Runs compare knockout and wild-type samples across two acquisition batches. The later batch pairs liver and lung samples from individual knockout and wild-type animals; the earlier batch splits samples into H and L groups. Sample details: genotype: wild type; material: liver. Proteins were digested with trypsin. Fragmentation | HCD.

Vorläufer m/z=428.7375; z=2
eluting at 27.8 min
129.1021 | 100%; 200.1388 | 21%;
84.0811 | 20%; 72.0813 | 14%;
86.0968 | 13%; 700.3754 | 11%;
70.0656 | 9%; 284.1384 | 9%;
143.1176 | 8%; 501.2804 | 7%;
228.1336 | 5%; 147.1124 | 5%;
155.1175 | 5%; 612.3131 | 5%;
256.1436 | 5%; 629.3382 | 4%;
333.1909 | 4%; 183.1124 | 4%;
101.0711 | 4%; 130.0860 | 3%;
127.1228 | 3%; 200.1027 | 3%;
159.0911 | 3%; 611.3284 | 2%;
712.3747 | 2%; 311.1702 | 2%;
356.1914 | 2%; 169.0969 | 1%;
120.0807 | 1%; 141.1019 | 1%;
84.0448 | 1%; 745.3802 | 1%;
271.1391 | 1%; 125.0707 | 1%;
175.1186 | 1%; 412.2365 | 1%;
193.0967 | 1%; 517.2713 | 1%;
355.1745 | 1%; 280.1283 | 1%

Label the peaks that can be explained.
147.1124	y1
333.1909	y2
501.2804	y4
629.3382	y5
700.3754	y6
228.1336	b2
356.1914	b3
130.0860	y1-NH3
612.3131	y5-NH3
129.1021	a1
200.1388	a2
141.1019	int(AP-CO)
169.0969	int(AP)
200.1027	int(AQ)
256.1436	int(PW-CO)
271.1391	int(AQA)
284.1384	int(PW)
355.1745	int(APW)
70.0656	imm P
72.0813	imm V
84.0448	imm Q-NH3
84.0811	imm K-NH3
101.0711	imm Q
159.0911	imm W

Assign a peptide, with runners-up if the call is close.
  (+57.02)-VAQAPWK - 85%
  anything else - 15%